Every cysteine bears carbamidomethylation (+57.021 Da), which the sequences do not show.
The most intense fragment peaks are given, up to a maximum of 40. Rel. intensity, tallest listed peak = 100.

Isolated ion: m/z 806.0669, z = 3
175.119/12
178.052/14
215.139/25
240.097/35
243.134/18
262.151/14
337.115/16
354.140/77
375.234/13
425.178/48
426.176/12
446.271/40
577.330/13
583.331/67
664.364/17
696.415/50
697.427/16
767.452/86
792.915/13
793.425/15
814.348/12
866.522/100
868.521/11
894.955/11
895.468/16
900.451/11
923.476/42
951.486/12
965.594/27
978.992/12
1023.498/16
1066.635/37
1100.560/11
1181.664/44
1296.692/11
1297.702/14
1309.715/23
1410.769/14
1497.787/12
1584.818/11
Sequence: Q(+0.98)QNAQGGFSSTQDTVVALHALSR, probability 0.65; else QQNAQ(+0.98)GGFSSTQDTVVALHALSR, probability 0.15; else QQN(+0.98)AQGGFSSTQDTVVALHALSR, probability 0.10; else QQ(+0.98)NAQGGFSSTQDTVVALHALSR, probability 0.05
The site of the modification is ambiguous.
Protein match: Pregnancy zone protein (PZP, P20742); Protein positions: 1247-1269; Taxon: Homo sapiens; Precursor neutral mass: 2415.179 Da
Ions assigned, taking the likeliest candidate: [(866.522, "y8"), (767.452, "y7"), (354.140, "b3-H2O"), (583.331, "y5"), (696.415, "y6"), (425.178, "b4-H2O"), (1181.664, "y11"), (923.476, "y18 2+"), (446.271, "y4"), (1066.635, "y10"), (240.097, "b2-H2O"), (965.594, "y9"), (1309.715, "y12"), (1410.769, "y13"), (262.151, "y2"), (792.915, "y15 2+"), (375.234, "y3"), (978.992, "y19-NH3 2+"), (814.348, "b8-H2O"), (175.119, "y1")]

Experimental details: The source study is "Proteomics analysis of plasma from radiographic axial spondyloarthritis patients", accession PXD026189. Sampled organism(s): Homo sapiens. Sample conditions: material: depleted plasma; treatment: adalimumab; clinical group: axial spondyloarthritis, responder. The digest was prepared with trypsin. The instrument used was Q Exactive HF.